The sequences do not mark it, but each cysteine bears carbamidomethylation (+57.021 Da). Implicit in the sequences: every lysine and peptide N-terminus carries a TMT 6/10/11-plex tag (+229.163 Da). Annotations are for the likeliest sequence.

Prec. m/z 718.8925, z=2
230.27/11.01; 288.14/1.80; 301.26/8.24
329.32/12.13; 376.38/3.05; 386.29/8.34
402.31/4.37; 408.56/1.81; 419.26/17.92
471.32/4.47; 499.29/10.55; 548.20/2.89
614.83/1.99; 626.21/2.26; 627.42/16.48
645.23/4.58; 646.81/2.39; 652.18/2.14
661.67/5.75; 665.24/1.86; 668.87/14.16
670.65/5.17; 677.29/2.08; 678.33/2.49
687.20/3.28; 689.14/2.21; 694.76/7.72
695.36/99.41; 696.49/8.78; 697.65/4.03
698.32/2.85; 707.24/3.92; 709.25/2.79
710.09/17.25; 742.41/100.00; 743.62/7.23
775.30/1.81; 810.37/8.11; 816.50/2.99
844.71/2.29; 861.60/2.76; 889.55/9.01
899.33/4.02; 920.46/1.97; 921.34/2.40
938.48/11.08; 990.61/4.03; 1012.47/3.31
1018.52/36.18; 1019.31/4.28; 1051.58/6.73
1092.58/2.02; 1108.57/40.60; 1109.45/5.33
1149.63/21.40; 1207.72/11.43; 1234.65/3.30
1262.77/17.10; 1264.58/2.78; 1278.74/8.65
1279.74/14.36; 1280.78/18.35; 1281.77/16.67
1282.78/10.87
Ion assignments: 288.14 (y2); 301.26 (a1); 329.32 (b1); 386.29 (b2); 402.31 (y3-NH3); 419.26 (y3); 471.32 (a3); 499.29 (b3); 548.20 (y4); 627.42 (b4); 677.29 (y5-H2O); 678.33 (y5-NH3); 695.36 (y5); 696.49 (y5+i); 710.09 (precursor-H2O(2+)); 742.41 (b5); 810.37 (y6); 861.60 (a6); 889.55 (b6); 920.46 (y7-H2O); 921.34 (y7-NH3); 938.48 (y7); 990.61 (a7); 1018.52 (b7); 1051.58 (y8); 1108.57 (y9); 1109.45 (y9+i); 1149.63 (b8); 1234.65 (a9); 1262.77 (b9)
Peptide: VGLQDFEMLR, 0.99
PTMs: only the fixed ones; Monoisotopic mass: 1435.7696 Da; Mass error: +0.6 ppm; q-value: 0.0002; Taxon: Paratrimastix pyriformis

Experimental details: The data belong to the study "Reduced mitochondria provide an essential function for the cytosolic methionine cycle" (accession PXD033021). Origin (species): Paratrimastix pyriformis. The peptides come from proteins digested with trypsin. Spectra were recorded on Orbitrap Fusion using CID fragmentation. Low-resolution MS/MS; allow 0.5 m/z on fragment masses.